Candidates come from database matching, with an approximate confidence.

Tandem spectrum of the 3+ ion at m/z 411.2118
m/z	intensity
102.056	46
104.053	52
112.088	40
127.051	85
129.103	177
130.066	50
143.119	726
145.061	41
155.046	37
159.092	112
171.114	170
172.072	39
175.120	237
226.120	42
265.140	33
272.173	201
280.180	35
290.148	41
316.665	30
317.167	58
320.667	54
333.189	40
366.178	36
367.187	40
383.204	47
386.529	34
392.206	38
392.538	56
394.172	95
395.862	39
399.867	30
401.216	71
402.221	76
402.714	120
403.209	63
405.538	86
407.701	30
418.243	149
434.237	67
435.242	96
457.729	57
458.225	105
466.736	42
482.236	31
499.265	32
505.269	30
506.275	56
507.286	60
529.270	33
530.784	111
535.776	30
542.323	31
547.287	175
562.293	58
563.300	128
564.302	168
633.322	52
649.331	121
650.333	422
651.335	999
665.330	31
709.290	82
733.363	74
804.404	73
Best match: GNKQAWEKDR
Conf.: firm, 99%
Chemical formula: C52H82N18O17
Calculated mass: 1230.6105 Da
Explained intensity: 30%
Backbone bonds with an ion: 9 of 9
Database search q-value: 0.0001
From protein: Phosphomethylpyrimidine synthase (DEACI_0775, A0A8S0Y1Z0)
Protein's organism: Acididesulfobacillus acetoxydans
Explained peaks:
102.056	46	immonium E
104.053	52	?
112.088	40	immonium R-17
127.051	85	?
129.103	177	?
130.066	50	?
143.119	726	?
145.061	41	?
155.046	37	b2-17
159.092	112	immonium W
171.114	170	?
172.072	39	b2
175.120	237	y1
226.120	42	?
265.140	33	y4-18^2
272.173	201	a3
280.180	35	?
290.148	41	y2
316.665	30	?
317.167	58	?
320.667	54	?
333.189	40	?
366.178	36	?
367.187	40	y5^2
383.204	47	?
386.529	34	?
392.206	38	y9^3
392.538	56	?
394.172	95	?
395.862	39	?
399.867	30	?
401.216	71	y3-17
402.221	76	?
402.714	120	?
403.209	63	?
405.538	86	p-17^3
407.701	30	b7^2
418.243	149	y3
434.237	67	?
435.242	96	?
457.729	57	y7-18^2
458.225	105	y7-17^2
466.736	42	y7^2
482.236	31	b5-17
499.265	32	b5
505.269	30	?
506.275	56	?
507.286	60	?
529.270	33	y4-18
530.784	111	y8^2
535.776	30	?
542.323	31	?
547.287	175	y4
562.293	58	?
563.300	128	?
564.302	168	?
633.322	52	?
649.331	121	?
650.333	422	?
651.335	999	?
665.330	31	?
709.290	82	?
733.363	74	y5
804.404	73	y6

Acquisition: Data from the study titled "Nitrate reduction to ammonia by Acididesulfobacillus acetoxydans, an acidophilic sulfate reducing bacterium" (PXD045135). The sample comes from Acididesulfobacillus acetoxydans. Conditions of this sample: strain: DSM 29876; material: cells; medium: anoxic basal medium with glycerol and yeast extract; time: mid-exponential phase; treatment: sulfate as electron acceptor (20 mM sulfate). Cleavage enzyme: trypsin. Instrument = Orbitrap Exploris 480; fragmentation = HCD.